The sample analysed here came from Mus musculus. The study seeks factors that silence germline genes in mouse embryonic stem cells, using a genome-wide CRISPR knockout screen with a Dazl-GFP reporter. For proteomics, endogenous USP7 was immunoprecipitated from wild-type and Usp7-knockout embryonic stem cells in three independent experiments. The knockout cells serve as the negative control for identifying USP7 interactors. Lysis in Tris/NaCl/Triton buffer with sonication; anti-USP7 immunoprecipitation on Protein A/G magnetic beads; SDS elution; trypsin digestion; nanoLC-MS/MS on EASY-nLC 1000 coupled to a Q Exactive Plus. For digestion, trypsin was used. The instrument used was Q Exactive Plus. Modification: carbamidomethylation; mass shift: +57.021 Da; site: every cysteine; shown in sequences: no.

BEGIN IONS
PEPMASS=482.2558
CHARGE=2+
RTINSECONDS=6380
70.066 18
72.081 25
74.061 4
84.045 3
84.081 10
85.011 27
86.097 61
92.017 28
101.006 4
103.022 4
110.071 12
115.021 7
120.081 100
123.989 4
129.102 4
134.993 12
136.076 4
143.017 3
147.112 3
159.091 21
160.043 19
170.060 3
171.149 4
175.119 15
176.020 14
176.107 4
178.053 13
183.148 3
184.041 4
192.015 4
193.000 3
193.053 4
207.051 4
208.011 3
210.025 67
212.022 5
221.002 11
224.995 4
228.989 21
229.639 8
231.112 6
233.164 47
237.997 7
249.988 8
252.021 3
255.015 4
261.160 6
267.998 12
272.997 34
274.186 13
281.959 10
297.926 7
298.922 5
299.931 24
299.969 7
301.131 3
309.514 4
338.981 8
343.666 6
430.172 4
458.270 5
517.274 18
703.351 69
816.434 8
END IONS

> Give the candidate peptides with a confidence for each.
FLWNEVR [strong, 95%]

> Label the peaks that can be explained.
120.08 imm. F
703.35 y5
86.10 imm. L/I
233.16 a2
72.08 imm. V
159.09 imm. W
517.27 y4
175.12 y1
274.19 y2
816.43 y6
343.67 y5-17^2
261.16 b2
430.17 internal-WNE
84.05 imm. E-18
301.13 internal-WN

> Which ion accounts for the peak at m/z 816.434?
m/z 816.434 corresponds to y6, i.e. the last 6 residues (LWNEVR), charge 1+.